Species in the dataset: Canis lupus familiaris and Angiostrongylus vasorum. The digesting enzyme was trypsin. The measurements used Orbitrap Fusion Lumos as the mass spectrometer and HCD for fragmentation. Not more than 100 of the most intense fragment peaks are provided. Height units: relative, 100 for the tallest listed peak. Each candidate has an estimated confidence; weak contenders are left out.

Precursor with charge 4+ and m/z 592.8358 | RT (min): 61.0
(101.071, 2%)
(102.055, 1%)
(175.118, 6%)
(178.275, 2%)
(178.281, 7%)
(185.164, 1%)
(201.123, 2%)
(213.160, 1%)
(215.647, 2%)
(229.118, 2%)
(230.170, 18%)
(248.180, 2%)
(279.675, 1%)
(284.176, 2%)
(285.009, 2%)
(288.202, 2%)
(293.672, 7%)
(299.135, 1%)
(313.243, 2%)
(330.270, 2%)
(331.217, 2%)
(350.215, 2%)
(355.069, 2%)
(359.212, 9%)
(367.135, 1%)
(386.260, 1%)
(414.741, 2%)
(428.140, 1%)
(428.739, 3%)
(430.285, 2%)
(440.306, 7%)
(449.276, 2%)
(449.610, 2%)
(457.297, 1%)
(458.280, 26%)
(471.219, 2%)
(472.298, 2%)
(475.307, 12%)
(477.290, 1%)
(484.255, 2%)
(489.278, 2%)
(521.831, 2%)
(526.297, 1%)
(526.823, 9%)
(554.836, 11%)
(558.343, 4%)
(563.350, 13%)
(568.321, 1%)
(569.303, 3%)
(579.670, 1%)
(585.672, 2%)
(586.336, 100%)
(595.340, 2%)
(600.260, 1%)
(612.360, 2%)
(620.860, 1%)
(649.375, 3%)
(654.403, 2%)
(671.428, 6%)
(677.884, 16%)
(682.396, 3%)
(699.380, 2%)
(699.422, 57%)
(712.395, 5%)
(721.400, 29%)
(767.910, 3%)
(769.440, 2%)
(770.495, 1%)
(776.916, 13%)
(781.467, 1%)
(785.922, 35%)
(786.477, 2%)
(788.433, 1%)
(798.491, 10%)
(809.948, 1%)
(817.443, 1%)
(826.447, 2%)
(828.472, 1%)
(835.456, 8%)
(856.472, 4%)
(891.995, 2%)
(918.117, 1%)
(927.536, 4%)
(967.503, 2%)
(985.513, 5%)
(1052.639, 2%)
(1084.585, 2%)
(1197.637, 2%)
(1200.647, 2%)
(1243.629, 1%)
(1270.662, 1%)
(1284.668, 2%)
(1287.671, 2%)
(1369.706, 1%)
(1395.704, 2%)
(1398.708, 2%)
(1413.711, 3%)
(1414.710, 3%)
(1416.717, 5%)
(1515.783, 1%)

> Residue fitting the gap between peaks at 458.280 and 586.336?
Measured gap 128.056 versus residue mass 128.059: a match to glutamine (Q).

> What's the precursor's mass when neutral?
2367.314 Da. Working: subtract the proton mass 1.00728 from the m/z, then multiply by 4.

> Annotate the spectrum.
175.118 -> y1 +R | 288.202 -> y2 +L | 489.278 -> y5 +GGS | 293.672 -> y6^2 +P | 677.884 -> y12^2 | 721.400 -> y13^2 +S | 785.922 -> y14^2 +E | 835.456 -> y15^2 +V | 359.212 -> b1 +(+229.16)-E | 458.280 -> b2 +V | 586.336 -> b3 +Q | 699.422 -> b4 +L | 798.491 -> b5 +V | 927.536 -> b6 +E | 891.995 -> b13^2 | 712.395 -> y13-18^2 | 776.916 -> y14-18^2 | 826.447 -> y15-18^2 | 568.321 -> b3-18 | 569.303 -> b3-17 | 682.396 -> b4-17 | 781.467 -> b5-17 | 331.217 -> a1 | 430.285 -> a2 | 558.343 -> a3 | 671.428 -> a4 | 770.495 -> a5 | 185.164 -> int. LV-28 | 201.123 -> int. SL | 213.160 -> int. LV | 229.118 -> int. VE | 299.135 -> int. PGGS | 101.071 -> immonium Q | 102.055 -> immonium E | 230.170 -> whole tag

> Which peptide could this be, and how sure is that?
(+229.16)-EVQLVESRGDLVK(+100.02)PGGSLR
Probability correct: 0.90

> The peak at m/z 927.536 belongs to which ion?
It is b6 at m/z 927.536: the first 6 residues (EVQLVE), charge 1+.

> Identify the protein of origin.
Ig-like domain-containing protein (A0A8C0S706, Canis lupus), residues 30 to 48.

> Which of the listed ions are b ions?
b1, b2, b3, b4, b5, b6 and b13.